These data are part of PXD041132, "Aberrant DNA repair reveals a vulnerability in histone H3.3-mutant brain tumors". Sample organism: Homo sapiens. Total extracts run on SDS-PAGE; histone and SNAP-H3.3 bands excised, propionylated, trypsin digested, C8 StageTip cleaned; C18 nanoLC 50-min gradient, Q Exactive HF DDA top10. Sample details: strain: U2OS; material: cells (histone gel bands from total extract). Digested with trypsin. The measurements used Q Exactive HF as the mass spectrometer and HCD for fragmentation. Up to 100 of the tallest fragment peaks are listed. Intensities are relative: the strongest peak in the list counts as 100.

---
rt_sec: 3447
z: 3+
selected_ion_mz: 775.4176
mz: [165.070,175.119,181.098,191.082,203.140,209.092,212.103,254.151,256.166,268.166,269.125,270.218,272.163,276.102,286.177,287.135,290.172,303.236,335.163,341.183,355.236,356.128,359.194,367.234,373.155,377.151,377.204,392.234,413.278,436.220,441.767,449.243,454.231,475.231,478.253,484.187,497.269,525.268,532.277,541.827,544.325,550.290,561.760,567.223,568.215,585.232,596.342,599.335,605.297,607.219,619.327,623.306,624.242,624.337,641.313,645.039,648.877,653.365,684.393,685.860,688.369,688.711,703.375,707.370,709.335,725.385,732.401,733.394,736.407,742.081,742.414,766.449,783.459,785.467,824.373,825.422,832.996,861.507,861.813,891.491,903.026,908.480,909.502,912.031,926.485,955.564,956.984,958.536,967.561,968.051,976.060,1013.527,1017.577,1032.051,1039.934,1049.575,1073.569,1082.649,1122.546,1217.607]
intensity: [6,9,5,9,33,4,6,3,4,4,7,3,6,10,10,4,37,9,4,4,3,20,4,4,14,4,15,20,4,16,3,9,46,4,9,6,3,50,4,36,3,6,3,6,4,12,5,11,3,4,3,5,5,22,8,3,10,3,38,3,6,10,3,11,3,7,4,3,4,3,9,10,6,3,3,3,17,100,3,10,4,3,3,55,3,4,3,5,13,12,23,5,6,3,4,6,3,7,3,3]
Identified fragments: y1 +R = 175.119, y7 = 783.459, y7²⁺ = 392.234, y8²⁺ +V = 441.767, y10 +SL = 1082.649, y10²⁺ = 541.827, y11²⁺ +D = 599.335, y12²⁺ +V = 648.877, y13²⁺ +A = 684.393, y15²⁺ +IK(prop) = 832.996, y16²⁺ +G = 861.507, y17²⁺ +T = 912.031, y18²⁺ +Q = 976.060, y19²⁺ +M(ox) = 1049.575, y20³⁺ +P = 732.401, y17-H2O²⁺ = 903.026, y19-CH4SO²⁺ = 1017.577, b2-H2O = 209.092, b3-H2O = 356.128, b4-H2O = 484.187, b5-H2O = 585.232, int. TGI-H2O = 254.151, int. K(prop)A = 256.166, int. PIG = 268.166, int. QTG-H2O = 269.125, int. TGI = 272.163, int. M(ox)Q = 276.102, int. QTG = 287.135, int. GIK(prop) = 355.236, int. VPIG = 367.234, int. PM(ox)Q = 373.155, int. M(ox)QT = 377.151
Potential peptides:
- EPM(ox)QTGIK(prop)AVDSLVPIGRGQR (prob. 0.90)
Mods: oxidation on M3 and propionylation on K8; Molecular formula: C99H170N30O32S; Monoisotopic mass: 2323.2318 Da; Mass error: -0.4 ppm; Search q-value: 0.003; Measured neutral mass: 2323.231 Da; Residues the ladder does not order: I7-K8, S12-L13, P15-Q20